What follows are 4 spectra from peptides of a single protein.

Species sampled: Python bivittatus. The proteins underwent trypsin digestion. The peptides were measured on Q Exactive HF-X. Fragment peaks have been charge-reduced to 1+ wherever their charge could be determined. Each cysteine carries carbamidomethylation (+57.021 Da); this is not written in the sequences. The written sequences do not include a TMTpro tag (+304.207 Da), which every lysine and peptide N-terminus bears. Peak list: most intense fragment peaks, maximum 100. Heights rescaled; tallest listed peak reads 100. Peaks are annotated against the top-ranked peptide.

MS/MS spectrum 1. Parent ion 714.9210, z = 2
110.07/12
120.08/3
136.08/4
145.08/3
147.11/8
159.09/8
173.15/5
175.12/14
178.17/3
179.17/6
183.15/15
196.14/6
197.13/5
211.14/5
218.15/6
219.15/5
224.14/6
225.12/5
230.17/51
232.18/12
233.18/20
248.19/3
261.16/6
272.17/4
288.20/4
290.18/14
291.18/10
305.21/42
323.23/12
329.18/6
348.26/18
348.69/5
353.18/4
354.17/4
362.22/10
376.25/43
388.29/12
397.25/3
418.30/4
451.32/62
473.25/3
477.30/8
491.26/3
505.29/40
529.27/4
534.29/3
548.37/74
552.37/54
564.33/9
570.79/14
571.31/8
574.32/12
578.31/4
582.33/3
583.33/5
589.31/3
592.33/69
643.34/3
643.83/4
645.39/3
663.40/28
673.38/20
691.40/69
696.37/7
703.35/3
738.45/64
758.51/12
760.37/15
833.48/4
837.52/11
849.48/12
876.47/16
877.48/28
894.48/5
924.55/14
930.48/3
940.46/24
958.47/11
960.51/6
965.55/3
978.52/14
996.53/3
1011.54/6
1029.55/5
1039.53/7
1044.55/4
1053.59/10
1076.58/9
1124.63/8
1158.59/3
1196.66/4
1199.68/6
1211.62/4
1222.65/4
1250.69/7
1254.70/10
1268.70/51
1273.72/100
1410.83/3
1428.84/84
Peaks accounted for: 159.09 = immonium W | 305.21 = whole tag | 348.26 = a1 | 376.25 = b1 | 451.32 = y1 | 477.30 = a2 | 505.29 = b2 | 552.37 = y2 | 564.33 = a3 | 574.32 = b3-H2O | 592.33 = b3 | 663.40 = a4 | 673.38 = b4-H2O | 691.40 = b4 | 738.45 = y3 | 837.52 = y4 | 849.48 = a5 | 877.48 = b5 | 924.55 = y5 | 960.51 = b6-H2O | 978.52 = b6 | 1053.59 = y6 | 1428.84 = precursor
Leading candidate: AESVWTK
Certainty: very high

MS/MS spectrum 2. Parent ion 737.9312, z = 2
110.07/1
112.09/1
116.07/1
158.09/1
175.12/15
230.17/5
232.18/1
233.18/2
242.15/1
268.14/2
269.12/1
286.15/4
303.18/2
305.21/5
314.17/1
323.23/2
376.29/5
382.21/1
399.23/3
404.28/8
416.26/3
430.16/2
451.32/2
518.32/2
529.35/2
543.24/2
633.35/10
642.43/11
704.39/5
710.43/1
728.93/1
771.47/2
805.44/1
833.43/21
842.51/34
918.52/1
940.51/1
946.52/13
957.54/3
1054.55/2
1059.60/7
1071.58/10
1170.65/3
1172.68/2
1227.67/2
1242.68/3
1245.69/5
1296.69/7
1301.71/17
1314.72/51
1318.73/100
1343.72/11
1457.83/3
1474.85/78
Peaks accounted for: 112.09 = immonium R-NH3 | 158.09 = y1-NH3 | 175.12 = y1 | 286.15 = y2-NH3 | 303.18 = y2 | 305.21 = whole tag | 314.17 = int AEL | 376.29 = a1 | 399.23 = y3-NH3 | 404.28 = b1 | 416.26 = y3 | 430.16 = int NDAE | 518.32 = b2 | 529.35 = y4 | 633.35 = b3 | 642.43 = y5 | 704.39 = b4 | 728.93 = precursor-H2O^2+ | 771.47 = y6 | 805.44 = a5 | 833.43 = b5 | 842.51 = y7 | 918.52 = a6 | 940.51 = y8-NH3 | 946.52 = b6 | 957.54 = y8 | 1054.55 = y9-NH3 | 1059.60 = b7 | 1071.58 = y9 | 1172.68 = b8 | 1474.85 = precursor
Leading candidate: VNDAELLLQR
Certainty: very high

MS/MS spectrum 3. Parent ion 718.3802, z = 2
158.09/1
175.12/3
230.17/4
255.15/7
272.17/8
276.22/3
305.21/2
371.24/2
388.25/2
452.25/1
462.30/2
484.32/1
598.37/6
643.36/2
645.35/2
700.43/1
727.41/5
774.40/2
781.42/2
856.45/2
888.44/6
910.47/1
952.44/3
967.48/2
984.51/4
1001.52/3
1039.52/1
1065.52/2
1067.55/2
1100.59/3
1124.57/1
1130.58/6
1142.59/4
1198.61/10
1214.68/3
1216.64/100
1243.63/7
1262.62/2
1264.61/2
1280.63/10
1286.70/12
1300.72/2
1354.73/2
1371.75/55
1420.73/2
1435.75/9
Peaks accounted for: 158.09 = y1-NH3 | 175.12 = y1 | 255.15 = y2-NH3 | 272.17 = y2 | 305.21 = whole tag | 371.24 = y3 | 452.25 = b1 | 484.32 = y4 | 598.37 = y5 | 645.35 = b3-CH4SO | 727.41 = y6 | 774.40 = b4-CH4SO | 856.45 = y7 | 888.44 = b5-CH4SO | 952.44 = b5 | 967.48 = y8-NH3 | 984.51 = y8 | 1001.52 = b6-CH4SO | 1065.52 = b6 | 1100.59 = b7-CH4SO | 1243.63 = b8-H2O | 1435.75 = precursor
Leading candidate: M[Oxidation]QEENIVPR
Certainty: very high

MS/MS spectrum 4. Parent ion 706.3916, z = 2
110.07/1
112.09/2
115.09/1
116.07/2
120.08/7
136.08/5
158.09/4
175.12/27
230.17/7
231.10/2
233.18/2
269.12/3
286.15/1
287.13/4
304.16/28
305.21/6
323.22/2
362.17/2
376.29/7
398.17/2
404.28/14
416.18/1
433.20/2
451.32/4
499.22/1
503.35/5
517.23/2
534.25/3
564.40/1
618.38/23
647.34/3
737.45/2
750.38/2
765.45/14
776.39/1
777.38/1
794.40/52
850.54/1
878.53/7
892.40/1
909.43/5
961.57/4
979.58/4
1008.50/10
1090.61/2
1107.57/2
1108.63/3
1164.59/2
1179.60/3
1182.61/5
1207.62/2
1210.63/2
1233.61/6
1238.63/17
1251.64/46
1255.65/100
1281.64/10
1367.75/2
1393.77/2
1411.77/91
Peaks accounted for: 112.09 = immonium R-NH3 | 120.08 = immonium F | 158.09 = y1-NH3 | 175.12 = y1 | 231.10 = int TE | 286.15 = y2-H2O | 287.13 = y2-NH3 | 304.16 = y2 | 305.21 = whole tag | 362.17 = int VDF | 376.29 = a1 | 404.28 = b1 | 416.18 = y3-NH3 | 433.20 = y3 | 503.35 = b2 | 517.23 = y4-NH3 | 534.25 = y4 | 618.38 = b3 | 647.34 = y5 | 737.45 = a4 | 765.45 = b4 | 776.39 = y6-H2O | 777.38 = y6-NH3 | 794.40 = y6 | 850.54 = a5 | 878.53 = b5 | 892.40 = y7-NH3 | 909.43 = y7 | 961.57 = b6-H2O | 979.58 = b6 | 1008.50 = y8 | 1090.61 = b7-H2O | 1108.63 = b7 | 1411.77 = precursor
Leading candidate: VVDFLTEER
Certainty: very high

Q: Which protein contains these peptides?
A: Leucine-rich PPR motif-containing protein, mitochondrial (LRPPRC, A0A9F2NB06).

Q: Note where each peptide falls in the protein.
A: VVDFLTEER (859-867), AESVWTK (956-962), MQEENIVPR (963-971), VNDAELLLQR (1246-1255).

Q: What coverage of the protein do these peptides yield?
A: They cover 35 of 1377 residues (3%).